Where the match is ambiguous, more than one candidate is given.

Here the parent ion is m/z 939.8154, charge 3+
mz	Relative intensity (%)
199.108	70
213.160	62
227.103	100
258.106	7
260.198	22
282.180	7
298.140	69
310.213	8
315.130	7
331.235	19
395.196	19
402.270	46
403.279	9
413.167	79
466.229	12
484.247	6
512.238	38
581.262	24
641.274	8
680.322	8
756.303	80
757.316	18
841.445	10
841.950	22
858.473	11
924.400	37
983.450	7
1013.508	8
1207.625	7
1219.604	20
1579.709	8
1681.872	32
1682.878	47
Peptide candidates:
* LVPAPEADVEDPSLPARSDAAAQDAAIK, 90%
Modified residues: none
Theoretical neutral mass: 2816.4192 Da
Mass error: +1.8 ppm
Bond coverage: 7 of 27
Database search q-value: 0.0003
Peak labels: 260.20 y2, 331.24 y3, 402.27 y4, 858.47 y9, 1681.87 y17, 841.45 y17²⁺, 213.16 b2, 310.21 b3, 282.18 LPA internal, 298.14 APE internal, 315.13 AQD internal, 395.20 PAPE internal, 413.17 PEAD internal, 466.23 PAPEA internal, 512.24 PEADV internal, 581.26 PAPEAD internal, 641.27 PEADVE internal, 1682.88 y17 M+1

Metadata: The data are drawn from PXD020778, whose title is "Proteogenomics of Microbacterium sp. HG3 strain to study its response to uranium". The biological material was derived from Microbacterium sp. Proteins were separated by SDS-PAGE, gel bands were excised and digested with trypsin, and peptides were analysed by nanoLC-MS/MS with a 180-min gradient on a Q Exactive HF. Sample details: strain: HG3. Proteins were cut into peptides with trypsin. Instrument for these spectra: Q Exactive HF.